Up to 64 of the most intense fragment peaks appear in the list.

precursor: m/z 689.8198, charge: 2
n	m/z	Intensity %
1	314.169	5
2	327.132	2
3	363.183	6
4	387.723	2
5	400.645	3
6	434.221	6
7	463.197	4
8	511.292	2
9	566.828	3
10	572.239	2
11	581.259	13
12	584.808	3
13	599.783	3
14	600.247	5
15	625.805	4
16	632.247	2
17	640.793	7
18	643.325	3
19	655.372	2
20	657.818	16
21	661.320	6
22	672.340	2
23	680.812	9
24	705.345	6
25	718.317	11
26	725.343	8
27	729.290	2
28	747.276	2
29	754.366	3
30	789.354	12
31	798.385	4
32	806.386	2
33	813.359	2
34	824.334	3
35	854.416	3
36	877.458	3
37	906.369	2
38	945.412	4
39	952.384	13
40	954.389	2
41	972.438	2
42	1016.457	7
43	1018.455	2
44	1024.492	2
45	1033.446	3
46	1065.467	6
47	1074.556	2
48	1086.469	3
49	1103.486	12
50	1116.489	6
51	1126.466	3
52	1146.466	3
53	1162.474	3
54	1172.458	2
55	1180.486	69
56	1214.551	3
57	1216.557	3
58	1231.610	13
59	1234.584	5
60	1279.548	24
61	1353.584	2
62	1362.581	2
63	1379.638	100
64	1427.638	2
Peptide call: VVDLM(diox)AHM(ox)ASKE (prob. 0.90)
Calculated mass: 1377.6268 Da | Mass error: -1.3 ppm | Matched intensity: 50% | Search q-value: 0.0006 | From protein: Glyceraldehyde-3-phosphate dehydrogenase (GAPDH, P04406) | Species: Homo sapiens | Observed mass: 1377.625 Da | Stretches of unproven order: K11-E12
Identified fragments:
y3	363.183
y4	434.221
y5	581.259
y6	718.317
y7	789.354
y8	952.384
y9	1065.467
y10	1180.486
y11	1279.548
b3	314.169
b6	661.320
b7	798.385
b8	945.412
b9	1016.457
b10	1103.486
y10-64	1116.489
y10-18	1162.474
b11-17	1214.551
precursor-64^2	657.818
precursor-18^2	680.812

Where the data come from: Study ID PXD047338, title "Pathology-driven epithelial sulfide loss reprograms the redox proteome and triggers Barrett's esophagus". In terms of species, the sample is from Homo sapiens. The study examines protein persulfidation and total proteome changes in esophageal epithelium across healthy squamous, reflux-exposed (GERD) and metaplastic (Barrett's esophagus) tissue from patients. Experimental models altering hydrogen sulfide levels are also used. Conditions of this sample: material: esophageal biopsy. The digesting enzyme was trypsin. The instrument used was timsTOF Pro 2.